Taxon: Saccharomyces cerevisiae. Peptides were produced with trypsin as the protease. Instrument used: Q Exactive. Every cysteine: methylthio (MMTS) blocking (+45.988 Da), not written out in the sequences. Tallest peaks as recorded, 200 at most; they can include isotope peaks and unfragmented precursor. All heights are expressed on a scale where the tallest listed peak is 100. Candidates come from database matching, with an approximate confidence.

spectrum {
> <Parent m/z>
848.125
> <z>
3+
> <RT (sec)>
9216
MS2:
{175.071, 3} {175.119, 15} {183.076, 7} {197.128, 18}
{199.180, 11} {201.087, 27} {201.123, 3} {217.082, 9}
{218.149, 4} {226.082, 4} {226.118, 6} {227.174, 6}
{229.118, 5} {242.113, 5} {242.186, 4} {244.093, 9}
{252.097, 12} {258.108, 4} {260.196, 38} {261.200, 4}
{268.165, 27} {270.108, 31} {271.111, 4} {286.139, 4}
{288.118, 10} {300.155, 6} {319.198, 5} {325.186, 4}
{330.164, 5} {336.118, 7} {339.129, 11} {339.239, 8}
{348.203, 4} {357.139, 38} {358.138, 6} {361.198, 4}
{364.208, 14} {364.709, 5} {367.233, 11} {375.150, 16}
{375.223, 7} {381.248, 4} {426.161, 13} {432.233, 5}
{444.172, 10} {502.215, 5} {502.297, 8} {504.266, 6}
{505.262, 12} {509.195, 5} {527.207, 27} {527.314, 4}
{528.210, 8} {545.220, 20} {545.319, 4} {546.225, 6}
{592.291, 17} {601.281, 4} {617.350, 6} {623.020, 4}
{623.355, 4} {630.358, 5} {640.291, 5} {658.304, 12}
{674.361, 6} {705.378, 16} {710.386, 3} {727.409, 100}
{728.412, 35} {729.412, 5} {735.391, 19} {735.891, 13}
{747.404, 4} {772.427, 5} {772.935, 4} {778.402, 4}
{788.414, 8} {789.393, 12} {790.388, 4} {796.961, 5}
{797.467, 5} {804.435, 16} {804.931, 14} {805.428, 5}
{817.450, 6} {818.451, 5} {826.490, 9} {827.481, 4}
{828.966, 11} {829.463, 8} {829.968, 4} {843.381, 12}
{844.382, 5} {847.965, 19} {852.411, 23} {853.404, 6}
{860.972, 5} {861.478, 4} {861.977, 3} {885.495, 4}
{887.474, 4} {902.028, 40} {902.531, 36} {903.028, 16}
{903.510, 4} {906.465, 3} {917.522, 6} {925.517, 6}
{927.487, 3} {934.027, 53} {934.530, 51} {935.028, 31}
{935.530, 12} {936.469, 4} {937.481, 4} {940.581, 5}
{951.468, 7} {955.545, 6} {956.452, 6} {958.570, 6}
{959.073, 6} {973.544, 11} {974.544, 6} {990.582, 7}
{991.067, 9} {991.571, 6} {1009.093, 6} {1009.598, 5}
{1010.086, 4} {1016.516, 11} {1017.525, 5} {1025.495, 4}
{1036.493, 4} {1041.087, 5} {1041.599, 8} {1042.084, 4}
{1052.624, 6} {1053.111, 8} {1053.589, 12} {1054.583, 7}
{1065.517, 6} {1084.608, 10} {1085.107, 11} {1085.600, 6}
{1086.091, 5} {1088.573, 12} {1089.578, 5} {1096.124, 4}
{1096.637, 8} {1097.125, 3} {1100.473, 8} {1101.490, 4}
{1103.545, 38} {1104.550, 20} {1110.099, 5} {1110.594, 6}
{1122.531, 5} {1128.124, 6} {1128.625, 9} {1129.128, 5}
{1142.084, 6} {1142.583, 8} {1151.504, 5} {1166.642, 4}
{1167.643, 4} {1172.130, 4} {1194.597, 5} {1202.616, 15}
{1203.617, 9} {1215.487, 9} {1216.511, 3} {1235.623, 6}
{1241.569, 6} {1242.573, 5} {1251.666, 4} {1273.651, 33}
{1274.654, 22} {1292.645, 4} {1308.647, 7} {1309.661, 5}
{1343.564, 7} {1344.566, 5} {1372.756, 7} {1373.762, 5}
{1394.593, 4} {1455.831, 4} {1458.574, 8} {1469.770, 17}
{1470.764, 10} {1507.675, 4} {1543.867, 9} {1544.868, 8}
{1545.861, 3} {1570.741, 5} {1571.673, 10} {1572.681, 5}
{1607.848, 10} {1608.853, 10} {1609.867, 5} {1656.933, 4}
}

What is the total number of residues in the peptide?
Number of residues: 22.

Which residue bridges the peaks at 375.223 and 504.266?
Peak-to-peak difference 129.043; matches glutamate (E), residue mass 129.043.

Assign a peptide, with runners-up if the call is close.
(+42.01)-ASSSSTLPLHM(+15.99)YIRPLIIEDLK - high, 99%

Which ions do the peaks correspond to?
- y2+ +LK, 260.20
- y3+ +D, 375.22
- y4+ +E, 504.27
- y5+ +I, 617.35
- y13++, 828.97
- y14++ +L, 885.50
- y15++ +P, 934.03
- y17++ +TL, 1041.09
- y18++ +S, 1084.61
- y19++ +S, 1128.12
- b2+ +(+42.01)-AS, 201.09
- b3+ +S, 288.12
- b4+ +S, 375.15
- b20++, 1142.08
- y2-H2O+, 242.19
- y7-NH3+, 826.49
- y13-CH4SO++, 796.96
- y15-CH4SO++, 902.03
- y15-NH3++, 925.52
- y17-CH4SO++, 1009.09
- y19-CH4SO++, 1096.12
- b2-H2O+, 183.08
- b3-H2O+, 270.11
- b4-H2O+, 357.14
- b5-H2O+, 444.17
- b6-H2O+, 545.22
- b7-H2O+, 658.30
- internal PLH, 348.20
- y2+ M+1, 261.20
- b3-H2O+ M+1, 271.11
- b6-H2O+ M+1, 546.23
- y13-CH4SO++ M+1, 797.47
- y13++ M+1, 829.46
- y13++ M+2, 829.97
- y15-CH4SO++ M+1, 902.53
- y15-CH4SO++ M+2, 903.03
- y15++ M+1, 934.53
- y15++ M+2, 935.03
- y15++ M+3, 935.53
- y17-CH4SO++ M+1, 1009.60
- y18++ M+1, 1085.11
- y18++ M+2, 1085.60
- y19++ M+1, 1128.63
- y19++ M+2, 1129.13
- b20++ M+1, 1142.58

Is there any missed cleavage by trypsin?
Missed sites: 0.